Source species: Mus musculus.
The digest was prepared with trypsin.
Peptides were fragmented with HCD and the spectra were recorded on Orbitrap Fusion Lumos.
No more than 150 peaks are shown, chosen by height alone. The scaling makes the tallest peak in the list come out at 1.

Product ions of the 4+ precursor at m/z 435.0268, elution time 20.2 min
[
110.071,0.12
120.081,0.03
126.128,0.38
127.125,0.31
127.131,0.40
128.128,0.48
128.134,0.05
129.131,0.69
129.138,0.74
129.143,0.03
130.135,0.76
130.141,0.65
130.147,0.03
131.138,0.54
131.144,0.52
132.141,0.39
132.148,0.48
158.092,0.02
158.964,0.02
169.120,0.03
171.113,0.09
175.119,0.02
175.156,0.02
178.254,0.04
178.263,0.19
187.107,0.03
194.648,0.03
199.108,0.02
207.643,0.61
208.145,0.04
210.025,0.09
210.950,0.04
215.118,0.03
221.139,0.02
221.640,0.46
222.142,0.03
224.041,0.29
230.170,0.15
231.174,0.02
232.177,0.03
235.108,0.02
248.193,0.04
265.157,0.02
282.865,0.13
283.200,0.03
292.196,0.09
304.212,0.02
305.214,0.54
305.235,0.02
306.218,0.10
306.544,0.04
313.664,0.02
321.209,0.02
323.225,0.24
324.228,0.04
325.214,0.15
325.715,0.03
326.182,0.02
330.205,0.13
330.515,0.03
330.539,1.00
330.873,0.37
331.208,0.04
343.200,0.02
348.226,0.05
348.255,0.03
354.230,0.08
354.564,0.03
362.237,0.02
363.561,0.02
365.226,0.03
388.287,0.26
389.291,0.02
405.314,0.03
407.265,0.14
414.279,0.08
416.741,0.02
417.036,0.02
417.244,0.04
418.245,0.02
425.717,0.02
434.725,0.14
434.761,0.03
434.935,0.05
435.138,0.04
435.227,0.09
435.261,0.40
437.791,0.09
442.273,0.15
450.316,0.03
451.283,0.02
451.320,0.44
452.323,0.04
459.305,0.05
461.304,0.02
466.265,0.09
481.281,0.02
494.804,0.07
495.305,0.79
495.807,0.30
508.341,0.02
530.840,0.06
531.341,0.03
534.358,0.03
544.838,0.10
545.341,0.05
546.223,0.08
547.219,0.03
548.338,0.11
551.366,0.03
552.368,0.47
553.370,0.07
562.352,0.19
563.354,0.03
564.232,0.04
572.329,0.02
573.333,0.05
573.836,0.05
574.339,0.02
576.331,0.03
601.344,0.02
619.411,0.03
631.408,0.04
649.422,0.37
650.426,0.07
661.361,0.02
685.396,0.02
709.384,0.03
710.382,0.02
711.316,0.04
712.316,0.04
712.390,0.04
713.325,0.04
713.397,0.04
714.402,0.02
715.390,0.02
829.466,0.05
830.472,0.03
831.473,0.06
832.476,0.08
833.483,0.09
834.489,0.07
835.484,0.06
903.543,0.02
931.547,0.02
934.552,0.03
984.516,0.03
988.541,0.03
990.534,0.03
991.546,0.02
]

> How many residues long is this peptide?
Its length is 7 residues.

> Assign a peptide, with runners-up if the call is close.
- [TMTpro]-HK[TMTpro]DVPTK[TMTpro] | 0.95

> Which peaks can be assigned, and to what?
451.320	y1
552.368	y2
649.422	y3
325.214	y3++
442.273	b1
221.640	b1++
437.791	b2++
292.196	b2+++
495.305	b3++
330.539	b3+++
544.838	b4++
363.561	b4+++
534.358	y2-H2O
631.408	y3-H2O
414.279	a1
171.113	internal-PT-CO
199.108	internal-PT
548.338	internal-K[TMTpro]D
110.071	imm(H)
305.214	whole tag
126.128	reporter ion
127.125	reporter ion
127.131	reporter ion
128.128	reporter ion
128.134	reporter ion
129.131	reporter ion
129.138	reporter ion
129.143	reporter ion
130.135	reporter ion
130.141	reporter ion
130.147	reporter ion
131.138	reporter ion
131.144	reporter ion
132.141	reporter ion
132.148	reporter ion
222.142	b1++ isotope
306.218	whole tag isotope
325.715	y3++ isotope
330.873	b3+++ isotope
331.208	b3+++ 2nd isotope
452.323	y1 isotope
495.807	b3++ isotope
545.341	b4++ isotope
553.370	y2 isotope
650.426	y3 isotope

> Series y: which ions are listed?
y1, y2 and y3.

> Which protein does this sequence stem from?
Phytanoyl-CoA hydroxylase-interacting protein-like (Phyhipl, Q8BGT8), residues 99 to 105.

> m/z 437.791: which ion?
m/z 437.791, ion b2++, the first 2 residues (HK), charge 2+.

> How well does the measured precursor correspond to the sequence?
Since the calculated m/z is 435.0264, the error works out to +0.8 ppm.